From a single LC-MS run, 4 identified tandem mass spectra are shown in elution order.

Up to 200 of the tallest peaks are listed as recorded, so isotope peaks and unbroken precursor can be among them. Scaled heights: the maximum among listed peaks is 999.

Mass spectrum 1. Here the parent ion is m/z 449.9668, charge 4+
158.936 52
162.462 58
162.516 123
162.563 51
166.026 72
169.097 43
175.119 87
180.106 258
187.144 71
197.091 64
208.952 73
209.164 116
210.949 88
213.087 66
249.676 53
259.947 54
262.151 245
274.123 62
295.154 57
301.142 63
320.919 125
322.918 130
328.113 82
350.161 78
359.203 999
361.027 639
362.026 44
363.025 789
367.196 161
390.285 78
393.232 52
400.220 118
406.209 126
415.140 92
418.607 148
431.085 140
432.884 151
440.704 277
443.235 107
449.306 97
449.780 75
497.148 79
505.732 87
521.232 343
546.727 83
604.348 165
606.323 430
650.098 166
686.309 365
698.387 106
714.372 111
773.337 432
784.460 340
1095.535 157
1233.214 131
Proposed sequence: GGKYDLDFKSPDDPSR 90%
Peak identities:
ion	m/z
y1	175.119
y3 2+	180.106
y2	262.151
internal PDD	328.113
y3	359.203
b4	406.209
b5	521.232
y6	686.309
y7	773.337

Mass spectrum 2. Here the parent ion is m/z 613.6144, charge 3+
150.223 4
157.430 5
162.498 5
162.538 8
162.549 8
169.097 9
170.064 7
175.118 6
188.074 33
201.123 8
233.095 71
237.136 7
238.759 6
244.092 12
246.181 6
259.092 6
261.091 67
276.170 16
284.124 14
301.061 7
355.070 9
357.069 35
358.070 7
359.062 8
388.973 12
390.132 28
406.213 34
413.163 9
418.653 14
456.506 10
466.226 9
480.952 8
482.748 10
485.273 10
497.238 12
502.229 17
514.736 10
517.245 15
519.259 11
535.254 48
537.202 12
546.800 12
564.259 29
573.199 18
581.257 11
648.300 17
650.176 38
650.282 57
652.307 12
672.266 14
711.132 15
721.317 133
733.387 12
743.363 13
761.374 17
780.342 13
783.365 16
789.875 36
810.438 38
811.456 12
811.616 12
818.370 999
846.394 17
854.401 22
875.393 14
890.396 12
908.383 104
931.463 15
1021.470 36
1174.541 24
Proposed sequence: MEEFKDQLPADEC[+57.0215]VK 99%
Peak identities:
ion	m/z
internal PA	169.097
a2	233.095
internal DQ	244.092
y2	246.181
internal EE	259.092
b2	261.091
internal FK	276.170
internal PAD	284.124
b3	390.132
y3	406.213
y8 2+	466.226
internal KDQL	485.273
b8-H2O 2+	502.229
y4-H2O	517.245
internal FKDQ	519.259
y4	535.254
b4	537.202
internal PADEC[+57.0215]	573.199
y5	650.282
internal PADEC[+57.0215]V	672.266
y6	721.317
y13 2+	789.875
y7	818.370
y14 2+	854.401
b7	908.383
y8	931.463
b8	1021.470
y10	1174.541

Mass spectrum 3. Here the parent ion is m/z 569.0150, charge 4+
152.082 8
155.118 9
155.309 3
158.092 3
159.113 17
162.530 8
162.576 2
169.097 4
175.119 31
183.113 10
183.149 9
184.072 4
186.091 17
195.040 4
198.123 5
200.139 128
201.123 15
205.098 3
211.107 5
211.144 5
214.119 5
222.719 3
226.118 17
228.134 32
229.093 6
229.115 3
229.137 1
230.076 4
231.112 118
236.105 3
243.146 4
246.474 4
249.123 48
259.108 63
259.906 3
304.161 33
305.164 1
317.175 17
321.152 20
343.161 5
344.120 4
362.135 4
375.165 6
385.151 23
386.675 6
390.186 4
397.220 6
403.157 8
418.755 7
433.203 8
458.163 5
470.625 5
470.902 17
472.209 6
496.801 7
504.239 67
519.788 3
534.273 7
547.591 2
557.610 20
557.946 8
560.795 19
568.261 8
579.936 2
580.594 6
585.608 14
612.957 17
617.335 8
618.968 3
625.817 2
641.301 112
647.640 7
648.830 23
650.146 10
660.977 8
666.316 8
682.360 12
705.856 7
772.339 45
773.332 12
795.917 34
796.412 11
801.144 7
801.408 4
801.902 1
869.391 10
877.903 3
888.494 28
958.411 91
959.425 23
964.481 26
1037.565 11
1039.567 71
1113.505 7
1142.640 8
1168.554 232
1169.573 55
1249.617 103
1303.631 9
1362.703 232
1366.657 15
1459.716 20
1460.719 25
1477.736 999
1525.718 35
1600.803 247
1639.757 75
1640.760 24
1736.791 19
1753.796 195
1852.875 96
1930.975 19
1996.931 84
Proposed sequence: EFGSVNNDNKPIWMHAEER 99%
Peak identities:
ion	m/z
y1-NH3	158.092
y1	175.119
a2	249.123
b2-H2O	259.108
y2	304.161
y2 isotope	305.164
y5 2+	321.152
internal NND	344.120
y6 2+	386.675
y9 3+	390.186
internal PIW	397.220
b4-H2O	403.157
y3	433.203
internal NNDN	458.163
y11 3+	470.902
y4	504.239
y5	641.301
y10 2+	648.830
y17 3+	666.316
y11 2+	705.856
y6	772.339
y7	958.411
y9	1168.554
y12	1525.718
y13	1639.757
y13 isotope	1640.760
y14-NH3	1736.791
y14	1753.796
y15	1852.875
y17	1996.931

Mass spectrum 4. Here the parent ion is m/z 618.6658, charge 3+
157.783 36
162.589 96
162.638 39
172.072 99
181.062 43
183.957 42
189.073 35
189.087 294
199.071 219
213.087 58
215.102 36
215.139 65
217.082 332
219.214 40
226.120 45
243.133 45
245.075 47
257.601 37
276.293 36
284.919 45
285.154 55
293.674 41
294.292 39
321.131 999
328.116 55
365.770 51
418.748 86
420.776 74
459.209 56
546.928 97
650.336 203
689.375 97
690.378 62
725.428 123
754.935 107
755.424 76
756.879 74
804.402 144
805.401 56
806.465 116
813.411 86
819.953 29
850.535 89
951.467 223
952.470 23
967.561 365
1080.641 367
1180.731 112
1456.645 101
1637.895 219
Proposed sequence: DTETLDVIELAEHLKK 90%
Peak identities:
ion	m/z
a2	189.087
b2-H2O	199.071
b2	217.082
b3-H2O	328.116
internal ETLD	459.209
y6	725.428
y13 2+	754.935
y8	967.561
y9	1080.641
y14	1637.895

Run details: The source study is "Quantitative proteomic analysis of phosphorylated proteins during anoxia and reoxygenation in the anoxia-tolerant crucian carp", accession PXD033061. Source organism: Carassius carassius. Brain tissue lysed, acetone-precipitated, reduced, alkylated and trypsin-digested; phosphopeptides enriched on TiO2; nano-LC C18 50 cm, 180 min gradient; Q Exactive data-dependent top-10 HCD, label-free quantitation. Sample details: material: brain; extract: phosphopeptides (TiO2 enrichment). Peptides were produced with trypsin as the protease. Source instrument: Q Exactive.